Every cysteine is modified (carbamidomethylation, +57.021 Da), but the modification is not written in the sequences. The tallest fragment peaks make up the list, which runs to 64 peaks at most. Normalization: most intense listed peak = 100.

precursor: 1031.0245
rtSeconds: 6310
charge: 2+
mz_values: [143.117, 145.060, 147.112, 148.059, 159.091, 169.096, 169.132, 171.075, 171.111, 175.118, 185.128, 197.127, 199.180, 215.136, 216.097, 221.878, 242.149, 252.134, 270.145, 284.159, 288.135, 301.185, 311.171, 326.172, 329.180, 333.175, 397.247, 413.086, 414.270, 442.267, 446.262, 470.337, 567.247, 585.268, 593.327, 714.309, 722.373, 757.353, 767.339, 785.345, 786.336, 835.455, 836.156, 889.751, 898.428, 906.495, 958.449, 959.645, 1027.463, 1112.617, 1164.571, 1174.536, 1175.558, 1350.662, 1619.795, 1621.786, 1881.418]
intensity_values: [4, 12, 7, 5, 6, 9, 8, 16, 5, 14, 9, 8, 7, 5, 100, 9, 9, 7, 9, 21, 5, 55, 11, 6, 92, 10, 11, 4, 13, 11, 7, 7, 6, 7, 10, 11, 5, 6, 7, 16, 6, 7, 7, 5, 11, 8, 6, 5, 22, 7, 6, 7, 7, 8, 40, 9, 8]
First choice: SGALIPATWEEALEFIADK
Est. probability: 99%
PTMs: none | Elemental formula: C95H145N21O30 | Theoretical neutral mass: 2060.0466 Da | Share of listed intensity explained: 64% | Backbone bonds with an ion: 13 of 18 | Protein: NADH-quinone oxidoreductase (nuoG, A0A0K2G7Z6) | Position in protein: 286-304 | Organism: Nitrospira moscoviensis | Residues whose order the peaks leave open: S1-G2, P6-T8, A17-D18
Fragment matches: y1 (147.112); y3 (333.175); y4 (446.262); y5 (593.327); y6 (722.373); y7 (835.455); y8 (906.495); y10 (1164.571); y11 (1350.662); y14 (1619.795); b2 (145.060); b3 (216.097); b4 (329.180); b5 (442.267); b4-H2O (311.171); a4 (301.185); a5 (414.270); PA internal (169.096); AL internal (185.128); GAL internal (242.149); PAT-H2O internal (252.134); PAT internal (270.145); TW internal (288.135); PATWE internal (585.268); PATWEE internal (714.309); Imm-W (159.091)

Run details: Organism of origin: Nitrospira moscoviensis. The sample: run type: fraction series; strain: M-1; genome: NZ_CP011801.1; material: cells; medium: NOB mineral salts medium with nitrite; setting: membrane bioreactor, steady state; extract: soluble protein fraction, high pH reversed-phase fractionated; fraction: high pH fraction 6. The proteins were cleaved with trypsin. Acquisition was done on Q Exactive.